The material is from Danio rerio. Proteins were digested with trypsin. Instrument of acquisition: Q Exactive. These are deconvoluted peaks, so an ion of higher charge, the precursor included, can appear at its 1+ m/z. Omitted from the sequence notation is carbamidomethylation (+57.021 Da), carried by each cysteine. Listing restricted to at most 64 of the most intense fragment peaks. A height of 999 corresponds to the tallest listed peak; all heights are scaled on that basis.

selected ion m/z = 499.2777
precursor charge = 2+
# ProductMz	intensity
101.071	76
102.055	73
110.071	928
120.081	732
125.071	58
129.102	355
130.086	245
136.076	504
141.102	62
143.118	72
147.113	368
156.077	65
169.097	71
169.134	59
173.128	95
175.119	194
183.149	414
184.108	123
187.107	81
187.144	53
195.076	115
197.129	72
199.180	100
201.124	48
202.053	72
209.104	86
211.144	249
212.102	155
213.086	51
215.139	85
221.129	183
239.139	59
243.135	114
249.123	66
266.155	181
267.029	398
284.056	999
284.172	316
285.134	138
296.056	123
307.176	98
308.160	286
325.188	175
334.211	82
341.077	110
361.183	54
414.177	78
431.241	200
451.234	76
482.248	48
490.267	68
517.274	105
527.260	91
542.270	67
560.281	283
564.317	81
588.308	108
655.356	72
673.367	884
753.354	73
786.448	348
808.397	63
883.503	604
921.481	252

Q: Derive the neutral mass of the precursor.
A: Result 996.541 Da; calc: (m/z − 1.00728) × 2.

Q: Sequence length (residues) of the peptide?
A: Length: 8 residues.

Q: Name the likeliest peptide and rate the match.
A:
- NPLLEFHK (prob. 0.99)

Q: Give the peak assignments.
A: Imm-E 102.055 | Imm-H 110.071 | Imm-F 120.081 | y1-H2O 129.102 | y1-NH3 130.086 | y1 147.113 | int PL-CO 183.149 | a2 184.108 | b2-NH3 195.076 | int PL 211.144 | b2 212.102 | int LE-CO 215.139 | int LE 243.135 | y2 284.172 | int FH 285.134 | b3-H2O 307.176 | b3-NH3 308.160 | b3 325.188 | int EFH 414.177 | y3 431.241 | parent-H2O(2+) 490.267 | int LEFH 527.260 | y4-H2O 542.270 | y4 560.281 | y5-H2O 655.356 | y5 673.367 | y6 786.448 | y7 883.503